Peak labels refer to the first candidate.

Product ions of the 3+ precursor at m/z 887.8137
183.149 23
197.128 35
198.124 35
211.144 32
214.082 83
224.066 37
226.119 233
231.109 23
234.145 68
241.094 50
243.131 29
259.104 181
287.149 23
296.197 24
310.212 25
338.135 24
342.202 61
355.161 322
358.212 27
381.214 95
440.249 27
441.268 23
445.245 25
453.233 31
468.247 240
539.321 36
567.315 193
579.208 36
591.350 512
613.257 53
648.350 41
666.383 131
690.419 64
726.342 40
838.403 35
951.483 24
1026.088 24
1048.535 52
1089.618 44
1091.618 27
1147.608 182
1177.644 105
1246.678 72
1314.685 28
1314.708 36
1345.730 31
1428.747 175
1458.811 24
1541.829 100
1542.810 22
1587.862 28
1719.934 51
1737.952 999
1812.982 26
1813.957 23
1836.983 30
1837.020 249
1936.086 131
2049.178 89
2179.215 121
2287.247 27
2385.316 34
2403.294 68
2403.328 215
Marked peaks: 234.145 (y2+ +SK), 381.214 (y3+ +F), 591.350 (y5+ +PL), 690.419 (y6+ +V), 1177.644 (y11+), 1314.708 (y12+ +H), 1428.747 (y14+ +GG), 1541.829 (y15+ +I), 1737.952 (y17+ +PV), 1837.020 (y18+ +V), 1936.086 (y19+ +V), 2049.178 (y20+ +L), 1089.618 (y21++ +E), 2403.328 (y23+ +PQ), 259.104 (b2+ +(cam)-SN), 613.257 (b5+ +PQE), 726.342 (b6+ +L), 1719.934 (y17-H2O+), 2385.316 (y23-H2O+), 241.094 (b2-H2O+), 231.109 (a2+), 183.149 (int PL-CO), 197.128 (int VP), 198.124 (int PQ-CO), 211.144 (int PL), 226.119 (int PQ), 296.197 (int VVP), 310.212 (int PVI), 342.202 (int ELV), 355.161 (int PQE), 358.212 (int PLF), 441.268 (int ELVV), 445.245 (int PLFS), 468.247 (int PQEL), 567.315 (int PQELV), 666.383 (int PQELVV)
Call: (cam)-SNPQELVVPVIGGHSGETIVPLFSK
Assignment confidence: 70%
Precursor neutral mass: 2660.419 Da

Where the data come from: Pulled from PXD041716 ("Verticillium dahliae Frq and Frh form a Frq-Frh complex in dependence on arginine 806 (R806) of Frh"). Source species: Verticillium dahliae JR2. Recorded for this sample: strain: JR2; material: mycelium; medium: simulated xylem medium; time: 2 days; extract: GFP pull-down eluate. Protein cleavage by trypsin. Note that the instrument was Q Exactive HF. The software merged each recognised isotope cluster into one peak at charge 1.